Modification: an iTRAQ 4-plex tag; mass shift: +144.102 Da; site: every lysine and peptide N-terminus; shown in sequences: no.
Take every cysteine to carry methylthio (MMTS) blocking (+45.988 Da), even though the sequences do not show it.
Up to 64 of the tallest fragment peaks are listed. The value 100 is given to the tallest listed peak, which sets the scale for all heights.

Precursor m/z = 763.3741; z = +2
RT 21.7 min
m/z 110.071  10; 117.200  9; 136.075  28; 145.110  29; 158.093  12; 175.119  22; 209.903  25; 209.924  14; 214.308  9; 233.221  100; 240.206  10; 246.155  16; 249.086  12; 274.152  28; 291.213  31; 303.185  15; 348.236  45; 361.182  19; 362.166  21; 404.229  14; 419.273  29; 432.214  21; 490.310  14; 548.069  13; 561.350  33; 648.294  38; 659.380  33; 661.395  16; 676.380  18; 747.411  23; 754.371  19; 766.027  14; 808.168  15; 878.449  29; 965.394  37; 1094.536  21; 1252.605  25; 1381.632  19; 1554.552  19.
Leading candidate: ESASEMADAAAGK (confidence 99%)
Monoisotopic mass: 1524.7334 Da
Matched intensity: 54%
Residues whose order the peaks leave open: S4-E5
Assigned peaks:
mz,ion
291.213,y1
348.236,y2
419.273,y3
490.310,y4
561.350,y5
676.380,y6
747.411,y7
878.449,y8
1094.536,y10
1252.605,y12
274.152,b1
361.182,b2
432.214,b3
648.294,b5
965.394,b8
246.155,a1
404.229,a3
754.371,parent-H2O^2+
145.110,whole tag

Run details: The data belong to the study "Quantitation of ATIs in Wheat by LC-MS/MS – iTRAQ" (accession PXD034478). The study's record names Triticum aestivum and Triticum turgidum subsp. durum. Amylase/trypsin inhibitors (ATIs) were silenced in common wheat (Bobwhite, by RNAi) and durum wheat (Svevo, by CRISPR-Cas9 editing), and controls and silenced lines were compared by several LC-MS/MS quantitation approaches. In this iTRAQ dataset each durum or common wheat repetition combined the control cultivar (two channels) and one silenced line (two channels) in a 4-plex, fractionated into 12 high-pH fractions. Sample conditions: material: wholemeal flour (grain); extract: total extractable protein (50% 1-propanol, Tris-HCl, DTT), tryptic peptides; itraq mix: control cultivar (114, 116) and ATI-silenced line (115, 117). Proteins were digested with trypsin. Instrument used: Q Exactive HF.